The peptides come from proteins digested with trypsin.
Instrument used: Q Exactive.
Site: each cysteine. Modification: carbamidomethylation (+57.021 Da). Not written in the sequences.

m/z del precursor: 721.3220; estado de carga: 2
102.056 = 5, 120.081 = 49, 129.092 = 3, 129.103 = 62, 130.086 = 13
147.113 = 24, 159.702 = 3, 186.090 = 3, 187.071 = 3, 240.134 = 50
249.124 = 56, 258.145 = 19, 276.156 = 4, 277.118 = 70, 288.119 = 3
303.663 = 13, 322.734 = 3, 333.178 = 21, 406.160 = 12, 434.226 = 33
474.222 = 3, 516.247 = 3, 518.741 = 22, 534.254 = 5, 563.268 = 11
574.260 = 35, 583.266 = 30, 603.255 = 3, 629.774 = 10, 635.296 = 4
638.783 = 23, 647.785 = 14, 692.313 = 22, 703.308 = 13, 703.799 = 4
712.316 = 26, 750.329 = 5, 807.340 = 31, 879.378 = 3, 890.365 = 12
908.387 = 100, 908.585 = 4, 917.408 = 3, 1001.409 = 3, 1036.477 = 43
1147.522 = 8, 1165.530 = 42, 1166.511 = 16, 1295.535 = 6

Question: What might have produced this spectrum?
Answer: FEEKTDEETGEK
Match confidence: 99%

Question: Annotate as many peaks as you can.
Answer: 908.387 is y8, 277.118 is b2, 129.103 is y1-H2O, 249.124 is a2, 120.081 is imm F, 1036.477 is y9, 1165.530 is y10, 574.260 is y10-H2O^2+, 434.226 is y4, 807.340 is y7, 583.266 is y10^2+, 712.316 is precursor-H2O^2+, 147.113 is y1, 638.783 is y11-H2O^2+, 692.313 is y6, 518.741 is y9^2+, 333.178 is y3, 258.145 is y2-H2O, 647.785 is y11^2+, 130.086 is y1-NH3, 406.160 is b3, 890.365 is y8-H2O, 563.268 is y5, 1147.522 is y10-H2O, 1295.535 is b11, 102.056 is imm E, 750.329 is b6, 534.254 is b4, 276.156 is y2, 635.296 is b5, 879.378 is b7, 516.247 is b4-H2O, 474.222 is int. EKTD, 187.071 is int. GE, 288.119 is int. ETG

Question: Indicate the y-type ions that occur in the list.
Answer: y1, y2, y3, y4, y5, y6, y7, y8, y9, y10 and y11.

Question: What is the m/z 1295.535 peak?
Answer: m/z 1295.535 represents b11, namely the first 11 residues (FEEKTDEETGE), charge 1+.

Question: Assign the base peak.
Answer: The peak at m/z 908.387 is y8: the last 8 residues (TDEETGEK), charge 1+.